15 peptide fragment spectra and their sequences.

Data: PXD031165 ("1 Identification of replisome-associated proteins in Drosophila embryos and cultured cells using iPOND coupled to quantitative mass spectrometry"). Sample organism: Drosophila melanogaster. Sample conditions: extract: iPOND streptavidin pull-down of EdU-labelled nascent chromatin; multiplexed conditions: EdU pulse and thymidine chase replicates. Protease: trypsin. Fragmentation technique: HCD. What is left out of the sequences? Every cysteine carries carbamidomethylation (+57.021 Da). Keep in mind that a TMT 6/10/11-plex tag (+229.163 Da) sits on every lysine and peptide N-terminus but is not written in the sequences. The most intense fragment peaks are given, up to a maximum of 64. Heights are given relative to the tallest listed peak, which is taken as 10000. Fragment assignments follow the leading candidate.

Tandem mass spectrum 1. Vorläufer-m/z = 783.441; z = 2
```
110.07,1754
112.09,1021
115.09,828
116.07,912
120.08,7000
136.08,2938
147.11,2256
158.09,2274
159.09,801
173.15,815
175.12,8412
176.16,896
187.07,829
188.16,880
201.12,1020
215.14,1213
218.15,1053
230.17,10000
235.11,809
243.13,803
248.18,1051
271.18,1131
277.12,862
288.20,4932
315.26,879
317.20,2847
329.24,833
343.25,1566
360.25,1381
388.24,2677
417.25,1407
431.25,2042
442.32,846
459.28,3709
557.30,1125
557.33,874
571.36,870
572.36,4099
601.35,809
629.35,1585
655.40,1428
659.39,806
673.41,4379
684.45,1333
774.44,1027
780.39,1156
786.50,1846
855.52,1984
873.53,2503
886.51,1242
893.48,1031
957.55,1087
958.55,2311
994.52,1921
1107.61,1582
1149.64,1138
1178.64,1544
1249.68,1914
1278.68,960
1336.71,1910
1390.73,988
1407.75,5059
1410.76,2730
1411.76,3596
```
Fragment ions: y1 (175.12); y2 (288.20); y3 (417.25); y6 (780.39); y7 (893.48); y8 (994.52); y9 (1107.61); y10 (1178.64); y11 (1249.68); b1 (317.20); b2 (388.24); b3 (459.28); b4 (572.36); b5 (673.41); b6 (786.50); b7 (873.53); b9 (1149.64); b10 (1278.68); y1-NH3 (158.09); y2-NH3 (271.18); b5-H2O (655.40); b7-H2O (855.52); a2 (360.25); precursor-H2O(2+) (774.44); int(LS) (201.12); int(LT) (215.14); int(SF) (235.11); int(EL) (243.13); int(FE) (277.12); imm(R-NH3) (112.09); imm(F) (120.08); cleaved tag (230.17)
First choice: SAALTLSFEELR, probability 0.99
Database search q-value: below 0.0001; Order taken from the database: F8-E9

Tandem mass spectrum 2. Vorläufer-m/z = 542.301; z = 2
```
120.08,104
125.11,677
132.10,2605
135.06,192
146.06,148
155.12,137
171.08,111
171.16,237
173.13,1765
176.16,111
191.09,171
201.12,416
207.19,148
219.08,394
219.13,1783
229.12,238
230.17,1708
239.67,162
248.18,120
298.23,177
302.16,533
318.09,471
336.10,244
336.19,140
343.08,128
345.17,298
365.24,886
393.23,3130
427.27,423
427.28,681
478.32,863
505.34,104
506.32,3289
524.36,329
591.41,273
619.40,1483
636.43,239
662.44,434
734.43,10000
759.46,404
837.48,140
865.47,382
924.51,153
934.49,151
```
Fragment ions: y1 (132.10); y2 (219.13); b1 (393.23); b2 (506.32); b3 (619.40); b4 (734.43); b5 (865.47); y2-H2O (201.12); b6-H2O (934.49); a1 (365.24); a2 (478.32); a3 (591.41); a5 (837.48); int(MS-CO) (191.09); int(MS) (219.08); int(LD) (229.12); cleaved tag (230.17)
First choice: YILDMSI, probability 0.99
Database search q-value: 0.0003; Order taken from the database: none

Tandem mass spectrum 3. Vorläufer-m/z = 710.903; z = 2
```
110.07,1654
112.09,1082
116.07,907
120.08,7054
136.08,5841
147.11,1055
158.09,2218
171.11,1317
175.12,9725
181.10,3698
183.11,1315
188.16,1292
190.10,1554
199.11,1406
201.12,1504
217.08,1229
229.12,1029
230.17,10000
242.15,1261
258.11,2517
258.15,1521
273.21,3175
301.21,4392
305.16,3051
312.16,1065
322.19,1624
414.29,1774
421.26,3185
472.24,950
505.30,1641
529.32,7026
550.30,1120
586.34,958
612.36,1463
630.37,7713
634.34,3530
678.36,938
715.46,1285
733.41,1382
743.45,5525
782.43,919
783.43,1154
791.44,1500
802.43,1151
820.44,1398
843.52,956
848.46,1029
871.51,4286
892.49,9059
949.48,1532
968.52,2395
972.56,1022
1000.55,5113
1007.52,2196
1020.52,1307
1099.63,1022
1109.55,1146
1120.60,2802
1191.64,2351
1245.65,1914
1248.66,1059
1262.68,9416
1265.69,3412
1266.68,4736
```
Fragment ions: y1 (175.12); y2 (322.19); y3 (421.26); y4 (550.30); y5 (678.36); y6 (791.44); y7 (892.49); y8 (1007.52); y9 (1120.60); b1 (301.21); b2 (414.29); b3 (529.32); b4 (630.37); b5 (743.45); b6 (871.51); b7 (1000.55); b8 (1099.63); y1-NH3 (158.09); y2-NH3 (305.16); b4-H2O (612.36); a1 (273.21); a5 (715.46); a6 (843.52); a7 (972.56); int(LD-CO) (201.12); int(DT) (217.08); int(LD) (229.12); int(LQ) (242.15); int(QE) (258.11); int(TLQE) (472.24); imm(R-NH3) (112.09); imm(F) (120.08); cleaved tag (230.17)
First choice: ALDTLQEVFR, probability 0.99
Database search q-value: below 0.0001; Order taken from the database: none

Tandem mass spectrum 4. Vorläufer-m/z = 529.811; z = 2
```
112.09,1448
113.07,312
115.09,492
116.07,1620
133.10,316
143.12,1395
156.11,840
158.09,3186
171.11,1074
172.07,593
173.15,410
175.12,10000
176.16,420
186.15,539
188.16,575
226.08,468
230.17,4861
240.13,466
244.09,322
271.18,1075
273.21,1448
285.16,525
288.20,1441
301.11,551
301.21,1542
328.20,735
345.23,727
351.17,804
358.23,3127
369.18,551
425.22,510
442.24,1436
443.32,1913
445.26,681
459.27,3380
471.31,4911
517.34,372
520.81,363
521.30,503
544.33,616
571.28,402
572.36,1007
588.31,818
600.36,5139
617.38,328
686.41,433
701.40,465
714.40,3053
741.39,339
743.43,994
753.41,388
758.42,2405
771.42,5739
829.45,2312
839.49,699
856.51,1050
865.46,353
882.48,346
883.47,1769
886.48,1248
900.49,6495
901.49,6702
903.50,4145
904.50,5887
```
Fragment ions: y1 (175.12); y2 (288.20); y3 (345.23); y4 (459.27); y5 (588.31); y6 (701.40); y7 (758.42); b1 (301.21); b2 (358.23); b3 (471.31); b4 (600.36); b5 (714.40); b6 (771.42); y1-NH3 (158.09); y2-NH3 (271.18); y3-NH3 (328.20); y4-NH3 (442.24); y5-NH3 (571.28); y7-NH3 (741.39); b6-H2O (753.41); a1 (273.21); a3 (443.32); a4 (572.36); a5 (686.41); a6 (743.43); precursor-H2O(2+) (520.81); precursor-NH3(2+) (521.30); int(GI-CO) (143.12); int(GI) (171.11); int(NG) (172.07); int(EN-H2O) (226.08); int(EN) (244.09); int(NGL) (285.16); int(ENG) (301.11); imm(R-NH3) (112.09); cleaved tag (230.17)
First choice: AGIENGLR, probability 0.99
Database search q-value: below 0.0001; Order taken from the database: none

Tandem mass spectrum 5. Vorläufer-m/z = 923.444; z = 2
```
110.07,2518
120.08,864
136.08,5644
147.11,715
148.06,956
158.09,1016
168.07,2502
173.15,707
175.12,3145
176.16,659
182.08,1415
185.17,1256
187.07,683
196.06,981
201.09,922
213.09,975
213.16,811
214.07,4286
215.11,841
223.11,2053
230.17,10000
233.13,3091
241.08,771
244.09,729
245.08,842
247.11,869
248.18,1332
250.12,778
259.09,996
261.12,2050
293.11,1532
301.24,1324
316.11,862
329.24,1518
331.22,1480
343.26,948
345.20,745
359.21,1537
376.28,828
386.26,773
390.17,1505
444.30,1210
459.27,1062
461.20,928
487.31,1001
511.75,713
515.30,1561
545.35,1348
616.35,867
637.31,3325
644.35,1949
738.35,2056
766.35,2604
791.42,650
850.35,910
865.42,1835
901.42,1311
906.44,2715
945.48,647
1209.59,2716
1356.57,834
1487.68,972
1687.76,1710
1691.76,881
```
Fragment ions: y1 (175.12); y4 (459.27); y9 (945.48); y11 (1209.59); y13 (1487.68); b1 (359.21); b3 (637.31); b4 (738.35); b5 (901.42); y1-NH3 (158.09); y2-NH3 (215.11); a1 (331.22); imm(Y) (136.08); cleaved tag (230.17)
First choice: EYDTYGQTAENIGR, probability 0.90
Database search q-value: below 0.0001; Order taken from the database: Y2-D3, G6-E10, N11-G13

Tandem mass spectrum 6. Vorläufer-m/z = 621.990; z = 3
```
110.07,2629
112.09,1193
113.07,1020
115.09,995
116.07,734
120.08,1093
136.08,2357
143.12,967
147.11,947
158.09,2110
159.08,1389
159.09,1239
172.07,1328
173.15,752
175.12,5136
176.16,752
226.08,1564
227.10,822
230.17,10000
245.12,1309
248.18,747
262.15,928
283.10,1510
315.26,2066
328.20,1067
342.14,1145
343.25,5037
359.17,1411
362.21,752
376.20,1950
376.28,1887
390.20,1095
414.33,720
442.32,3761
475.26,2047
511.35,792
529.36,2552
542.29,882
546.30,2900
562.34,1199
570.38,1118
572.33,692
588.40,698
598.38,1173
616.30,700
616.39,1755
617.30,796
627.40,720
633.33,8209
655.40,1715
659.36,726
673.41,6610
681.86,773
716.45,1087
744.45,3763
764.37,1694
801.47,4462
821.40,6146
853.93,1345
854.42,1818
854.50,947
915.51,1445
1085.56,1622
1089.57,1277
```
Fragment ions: y1 (175.12); y2 (262.15); y3 (376.20); y4 (475.26); y5 (546.30); y6 (633.33); y7 (764.37); y8 (821.40); b1 (343.25); b2 (442.32); b3 (529.36); b4 (616.39); b5 (673.41); b6 (744.45); b7 (801.47); b8 (915.51); y1-NH3 (158.09); y2-NH3 (245.12); y3-NH3 (359.17); y6-NH3 (616.30); b3-H2O (511.35); b4-H2O (598.38); b5-H2O (655.40); a1 (315.26); a2 (414.33); a4 (588.40); a6 (716.45); int(SA) (159.08); int(GN) (172.07); imm(R-NH3) (112.09); cleaved tag (230.17)
First choice: IVSSGAGNQGMSAVNSR, probability 0.99
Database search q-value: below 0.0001; Order taken from the database: none

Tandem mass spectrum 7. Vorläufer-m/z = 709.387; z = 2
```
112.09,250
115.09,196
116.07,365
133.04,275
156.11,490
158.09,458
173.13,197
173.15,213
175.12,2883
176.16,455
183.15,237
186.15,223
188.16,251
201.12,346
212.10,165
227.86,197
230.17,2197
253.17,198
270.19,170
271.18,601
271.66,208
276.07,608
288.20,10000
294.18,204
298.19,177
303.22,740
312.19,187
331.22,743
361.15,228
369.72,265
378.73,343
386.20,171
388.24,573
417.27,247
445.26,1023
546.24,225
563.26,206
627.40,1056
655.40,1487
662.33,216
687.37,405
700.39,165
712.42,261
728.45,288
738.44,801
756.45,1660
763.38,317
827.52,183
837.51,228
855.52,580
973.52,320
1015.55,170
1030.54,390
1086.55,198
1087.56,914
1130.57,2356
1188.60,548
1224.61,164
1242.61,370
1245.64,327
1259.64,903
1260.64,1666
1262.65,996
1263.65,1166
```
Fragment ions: y1 (175.12); y2 (288.20); y4 (563.26); y5 (662.33); y6 (763.38); y8 (973.52); y9 (1030.54); y10 (1087.56); b1 (331.22); b2 (388.24); b3 (445.26); b5 (655.40); b6 (756.45); b7 (855.52); b8 (1015.55); b9 (1130.57); y1-NH3 (158.09); y2-H2O (270.19); y2-NH3 (271.18); y3-NH3 (386.20); y4-NH3 (546.24); b6-H2O (738.44); b7-H2O (837.51); a1 (303.22); a3 (417.27); a5 (627.40); a6 (728.45); a7 (827.52); precursor-H2O(2+) (700.39); int(TV-CO) (173.13); int(TV) (201.12); int(GGP) (212.10); int(CD) (276.07); int(PLT-H2O) (294.18); int(PLT) (312.19); int(TVC) (361.15); imm(R-NH3) (112.09); imm(C(cam)) (133.04); cleaved tag (230.17)
First choice: TGGPLTVCDIR, probability 0.99
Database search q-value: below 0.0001; Order taken from the database: P4-L5

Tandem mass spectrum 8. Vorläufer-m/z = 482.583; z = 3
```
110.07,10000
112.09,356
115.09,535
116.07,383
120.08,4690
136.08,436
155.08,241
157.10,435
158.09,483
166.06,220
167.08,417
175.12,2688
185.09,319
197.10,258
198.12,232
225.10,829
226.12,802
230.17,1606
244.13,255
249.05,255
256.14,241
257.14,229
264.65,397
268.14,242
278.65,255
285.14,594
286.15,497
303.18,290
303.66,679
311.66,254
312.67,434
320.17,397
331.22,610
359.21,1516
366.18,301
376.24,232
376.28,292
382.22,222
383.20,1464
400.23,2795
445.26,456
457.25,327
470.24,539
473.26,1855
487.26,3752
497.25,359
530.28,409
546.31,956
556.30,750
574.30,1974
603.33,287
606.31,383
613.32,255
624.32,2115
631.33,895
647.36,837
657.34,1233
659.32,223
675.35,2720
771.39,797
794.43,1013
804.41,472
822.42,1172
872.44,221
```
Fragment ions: y1 (175.12); y2 (303.18); y3 (400.23); y4 (487.26); y5 (624.32); y5(2+) (312.67); y6 (771.39); y7 (872.44); b1 (359.21); b2 (473.26); b3 (574.30); b4 (675.35); b5 (822.42); y1-NH3 (158.09); y2-NH3 (286.15); y3-H2O (382.22); y3-NH3 (383.20); y4-NH3 (470.24); y5-H2O (606.31); y5-H2O(2+) (303.66); b3-H2O (556.30); b4-H2O (657.34); b5-H2O (804.41); a1 (331.22); a2 (445.26); a3 (546.31); a4 (647.36); a5 (794.43); int(SP-CO) (157.10); int(SP-H2O) (167.08); int(SP) (185.09); int(HS-CO) (197.10); int(PQ-CO) (198.12); int(HS) (225.10); int(PQ) (226.12); int(FH-CO) (257.14); int(FH) (285.14); imm(H) (110.07); imm(R-NH3) (112.09); imm(F) (120.08); cleaved tag (230.17)
First choice: ENTTFHSPQR, probability 0.99
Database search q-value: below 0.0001; Order taken from the database: none

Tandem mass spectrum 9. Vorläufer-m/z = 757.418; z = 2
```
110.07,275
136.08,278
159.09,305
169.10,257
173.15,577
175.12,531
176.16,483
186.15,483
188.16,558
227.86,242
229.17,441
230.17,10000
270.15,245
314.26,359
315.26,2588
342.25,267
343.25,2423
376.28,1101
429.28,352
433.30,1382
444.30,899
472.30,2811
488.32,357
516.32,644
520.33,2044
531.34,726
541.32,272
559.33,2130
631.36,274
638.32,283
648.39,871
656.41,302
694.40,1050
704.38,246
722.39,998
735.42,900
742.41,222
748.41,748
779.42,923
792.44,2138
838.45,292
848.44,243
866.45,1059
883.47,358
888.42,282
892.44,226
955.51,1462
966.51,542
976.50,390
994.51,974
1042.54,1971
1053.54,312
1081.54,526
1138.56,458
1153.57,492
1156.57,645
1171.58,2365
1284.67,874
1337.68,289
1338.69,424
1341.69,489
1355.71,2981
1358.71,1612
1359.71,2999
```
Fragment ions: y1 (376.28); y2 (433.30); y3 (520.33); y4 (648.39); y5 (735.42); y6 (792.44); y7 (955.51); y8 (1042.54); y9 (1171.58); b1 (343.25); b2 (472.30); b3 (559.33); b4 (722.39); b5 (779.42); b6 (866.45); b7 (994.51); b8 (1081.54); b9 (1138.56); y4-NH3 (631.36); y9-H2O (1153.57); b3-H2O (541.32); b4-H2O (704.38); b6-H2O (848.44); b7-H2O (976.50); a1 (315.26); a2 (444.30); a3 (531.34); a4 (694.40); a6 (838.45); a7 (966.51); a8 (1053.54); precursor-H2O(2+) (748.41); imm(Y) (136.08); cleaved tag (230.17)
First choice: IESYGSQSGK, probability 0.99
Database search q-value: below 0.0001; Order taken from the database: none

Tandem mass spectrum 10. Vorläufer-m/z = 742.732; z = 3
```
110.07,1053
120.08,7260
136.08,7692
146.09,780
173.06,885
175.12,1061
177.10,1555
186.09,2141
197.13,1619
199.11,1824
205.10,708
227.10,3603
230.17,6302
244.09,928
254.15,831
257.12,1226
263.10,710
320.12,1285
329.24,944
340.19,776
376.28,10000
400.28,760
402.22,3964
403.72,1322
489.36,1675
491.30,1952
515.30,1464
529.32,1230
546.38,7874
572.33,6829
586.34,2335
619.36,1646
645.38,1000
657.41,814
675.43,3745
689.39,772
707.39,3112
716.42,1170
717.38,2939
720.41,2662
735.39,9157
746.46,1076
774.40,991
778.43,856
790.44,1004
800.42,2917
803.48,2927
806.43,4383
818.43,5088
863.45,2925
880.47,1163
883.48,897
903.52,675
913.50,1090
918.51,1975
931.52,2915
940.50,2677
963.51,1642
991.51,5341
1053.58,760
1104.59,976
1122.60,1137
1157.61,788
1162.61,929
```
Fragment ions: y1 (376.28); y2 (489.36); y3 (546.38); y4 (675.43); y5 (746.46); y6 (803.48); y7 (918.51); y9 (1122.60); b2 (402.22); b3 (515.30); b4 (572.33); b5 (735.39); b6 (806.43); b7 (863.45); b8 (991.51); b9 (1104.59); y4-H2O (657.41); b5-H2O (717.38); a5 (707.39); a6 (778.43); a8 (963.51); int(DG) (173.06); int(GF-CO) (177.10); int(GQ) (186.09); int(GF) (205.10); int(DGA) (244.09); int(AGQ) (257.12); int(FD) (263.10); int(GFD) (320.12); imm(F) (120.08); imm(Y) (136.08); cleaved tag (230.17)
First choice: GDIGYAGQLGFDGAEGLK, probability 0.99
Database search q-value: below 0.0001; Order taken from the database: G1-D2, G10-F11

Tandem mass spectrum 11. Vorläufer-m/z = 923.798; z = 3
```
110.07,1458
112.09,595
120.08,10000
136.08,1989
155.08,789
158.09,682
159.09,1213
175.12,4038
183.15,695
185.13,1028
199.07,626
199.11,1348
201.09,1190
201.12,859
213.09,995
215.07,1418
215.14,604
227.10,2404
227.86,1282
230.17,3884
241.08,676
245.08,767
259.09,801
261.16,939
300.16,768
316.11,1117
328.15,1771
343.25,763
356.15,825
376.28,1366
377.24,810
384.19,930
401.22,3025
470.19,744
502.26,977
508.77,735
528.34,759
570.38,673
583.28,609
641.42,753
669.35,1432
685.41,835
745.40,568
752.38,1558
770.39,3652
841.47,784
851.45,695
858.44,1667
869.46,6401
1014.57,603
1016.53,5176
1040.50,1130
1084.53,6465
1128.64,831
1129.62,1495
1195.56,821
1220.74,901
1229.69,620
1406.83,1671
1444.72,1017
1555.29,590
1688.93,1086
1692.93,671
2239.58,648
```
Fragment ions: y1 (175.12); y3 (401.22); y4 (502.26); y7 (858.44); y9 (1084.53); b1 (377.24); b3 (669.35); b4 (770.39); b5 (869.46); b6 (1016.53); b7 (1129.62); b10 (1444.72); y1-NH3 (158.09); y3-NH3 (384.19); y10-NH3 (1195.56); b4-H2O (752.38); b5-H2O (851.45); a5 (841.47); int(LA) (185.13); int(TP) (199.11); int(AE) (201.09); int(TV) (201.12); int(IT) (215.14); int(PE) (227.10); int(EE-H2O) (241.08); int(ED) (245.08); int(EE) (259.09); int(FL) (261.16); int(AED) (316.11); int(TPE) (328.15); int(PEE) (356.15); int(PEEN) (470.19); int(PEENI) (583.28); imm(R-NH3) (112.09); imm(F) (120.08); imm(Y) (136.08); cleaved tag (230.17)
First choice: FYETVFLAEDLQPEENITPER, probability 0.99
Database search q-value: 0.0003; Order taken from the database: Y2-E3, A8-D10, L11-Q12, P13-E14, E15-I17, P19-E20

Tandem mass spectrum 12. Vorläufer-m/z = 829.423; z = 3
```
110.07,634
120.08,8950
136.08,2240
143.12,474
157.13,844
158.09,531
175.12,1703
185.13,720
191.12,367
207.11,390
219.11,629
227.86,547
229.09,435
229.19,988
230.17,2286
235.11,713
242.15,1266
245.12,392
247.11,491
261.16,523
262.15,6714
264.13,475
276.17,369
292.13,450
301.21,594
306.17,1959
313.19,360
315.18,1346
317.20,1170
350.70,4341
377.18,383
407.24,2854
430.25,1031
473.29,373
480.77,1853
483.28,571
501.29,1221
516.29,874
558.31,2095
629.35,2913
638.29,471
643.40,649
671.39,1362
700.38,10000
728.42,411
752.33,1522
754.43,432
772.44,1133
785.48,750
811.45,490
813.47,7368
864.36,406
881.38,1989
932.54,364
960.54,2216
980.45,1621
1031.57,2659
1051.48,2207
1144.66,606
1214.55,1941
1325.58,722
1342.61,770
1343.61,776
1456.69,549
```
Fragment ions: y1 (175.12); y2 (262.15); y3 (377.18); y5 (638.29); y6 (752.33); y7 (881.38); y8 (980.45); y9 (1051.48); y10 (1214.55); y11 (1342.61); b1 (317.20); b3 (501.29); b4 (629.35); b5 (700.38); b6 (813.47); b7 (960.54); b8 (1031.57); b9 (1144.66); y1-NH3 (158.09); y2-NH3 (245.12); y11-NH3 (1325.58); b3-H2O (483.28); a3 (473.29); a6 (785.48); a7 (932.54); int(AL-CO) (157.13); int(AL) (185.13); int(FA-CO) (191.12); int(YA-CO) (207.11); int(FA) (219.11); int(NN) (229.09); int(YA) (235.11); int(LQ) (242.15); int(LF) (261.16); int(QY-CO) (264.13); int(QY) (292.13); int(QAL) (313.19); imm(F) (120.08); imm(Y) (136.08); cleaved tag (230.17); y11 iso1 (1343.61)
First choice: SPSQALFALQYAVENNFDSR, probability 0.99
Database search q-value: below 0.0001; Order taken from the database: P2-S3, N16-F17

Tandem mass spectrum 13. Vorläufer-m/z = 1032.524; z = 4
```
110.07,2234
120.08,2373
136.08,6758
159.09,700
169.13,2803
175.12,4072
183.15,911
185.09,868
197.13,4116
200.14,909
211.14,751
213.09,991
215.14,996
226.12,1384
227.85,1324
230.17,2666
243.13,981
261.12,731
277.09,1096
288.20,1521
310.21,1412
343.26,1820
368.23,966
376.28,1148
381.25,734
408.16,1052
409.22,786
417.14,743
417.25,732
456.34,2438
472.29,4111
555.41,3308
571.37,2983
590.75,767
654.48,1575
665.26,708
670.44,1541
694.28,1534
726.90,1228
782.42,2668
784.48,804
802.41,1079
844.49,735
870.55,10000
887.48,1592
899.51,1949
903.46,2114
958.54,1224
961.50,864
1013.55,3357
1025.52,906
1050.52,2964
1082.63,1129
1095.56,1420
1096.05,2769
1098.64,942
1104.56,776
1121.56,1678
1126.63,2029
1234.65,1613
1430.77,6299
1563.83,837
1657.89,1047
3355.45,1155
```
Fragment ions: y1 (175.12); y2 (288.20); y3 (417.25); y7 (844.49); y8 (958.54); b1 (343.26); b2 (456.34); b3 (571.37); b4 (670.44); b5 (784.48); b6 (899.51); b7 (1013.55); b8 (1126.63); a8 (1098.64); int(PYM[+15.9949]) (408.16); int(PYM[+15.9949]EQ) (665.26); imm(Y) (136.08); cleaved tag (230.17)
First choice: ILDVNDNIPYM[+15.9949]EQSSYTIEIQENTLNSNLLEIR, probability 0.90
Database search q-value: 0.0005; Order taken from the database: P9-L25, S27-L30

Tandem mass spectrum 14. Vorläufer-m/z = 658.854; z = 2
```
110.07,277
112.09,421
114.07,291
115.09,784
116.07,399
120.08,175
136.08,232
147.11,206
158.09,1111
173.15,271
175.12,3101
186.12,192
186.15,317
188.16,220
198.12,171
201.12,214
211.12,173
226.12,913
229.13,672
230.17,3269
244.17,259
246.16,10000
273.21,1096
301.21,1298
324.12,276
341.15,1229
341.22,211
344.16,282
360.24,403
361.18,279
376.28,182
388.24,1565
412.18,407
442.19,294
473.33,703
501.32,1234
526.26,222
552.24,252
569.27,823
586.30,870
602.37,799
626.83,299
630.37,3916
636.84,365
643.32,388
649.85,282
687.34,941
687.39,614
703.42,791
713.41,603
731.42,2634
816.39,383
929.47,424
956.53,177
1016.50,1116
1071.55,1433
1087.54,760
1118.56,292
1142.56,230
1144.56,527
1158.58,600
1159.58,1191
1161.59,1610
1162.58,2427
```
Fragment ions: y1 (175.12); y2 (246.16); y3 (361.18); y5 (586.30); y6 (687.34); y7 (816.39); y8 (929.47); y9 (1016.50); b1 (301.21); b2 (388.24); b3 (501.32); b4 (630.37); b5 (731.42); b7 (956.53); b8 (1071.55); y1-NH3 (158.09); y2-NH3 (229.13); y3-NH3 (344.16); y5-NH3 (569.27); b5-H2O (713.41); a1 (273.21); a2 (360.24); a3 (473.33); a4 (602.37); a5 (703.42); precursor-H2O(2+) (649.85); int(PQ-CO) (198.12); int(SL) (201.12); int(PQ) (226.12); int(PQD) (341.15); int(PQDA) (412.18); int(TPQD) (442.19); imm(R-NH3) (112.09); cleaved tag (230.17)
First choice: ASLETPQDAR, probability 0.99
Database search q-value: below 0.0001; Order taken from the database: P6-Q7

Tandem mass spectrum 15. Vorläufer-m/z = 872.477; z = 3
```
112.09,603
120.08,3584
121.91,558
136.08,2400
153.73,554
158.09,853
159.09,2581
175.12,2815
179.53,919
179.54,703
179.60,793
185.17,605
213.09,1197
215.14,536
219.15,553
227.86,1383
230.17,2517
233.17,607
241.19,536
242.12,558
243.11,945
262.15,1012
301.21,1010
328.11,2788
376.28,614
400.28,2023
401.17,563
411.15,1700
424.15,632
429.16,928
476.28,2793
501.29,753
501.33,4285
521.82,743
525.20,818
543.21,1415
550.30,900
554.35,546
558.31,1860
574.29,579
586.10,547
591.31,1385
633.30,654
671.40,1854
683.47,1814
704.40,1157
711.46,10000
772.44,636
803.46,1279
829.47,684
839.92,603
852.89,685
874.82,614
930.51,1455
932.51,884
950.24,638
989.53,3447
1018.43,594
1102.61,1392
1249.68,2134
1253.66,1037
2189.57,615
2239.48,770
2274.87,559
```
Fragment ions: y1 (175.12); y4 (476.28); y5 (591.31); y6 (704.40); y7 (803.46); y8 (932.51); y9 (989.53); y10 (1102.61); y11 (1249.68); b1 (301.21); b2 (400.28); b3 (501.33); b5 (711.46); b10 (1253.66); y1-NH3 (158.09); y5-NH3 (574.29); a5 (683.47); int(PD) (213.09); int(LT) (215.14); int(PDD) (328.11); int(PDDT) (429.16); int(PDDTN) (543.21); imm(R-NH3) (112.09); imm(F) (120.08); cleaved tag (230.17)
First choice: AVTPLPDDTNIFLGEVIDSLTR, probability 0.99
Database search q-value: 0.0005; Order taken from the database: P4-L5, P6-N10, S19-T21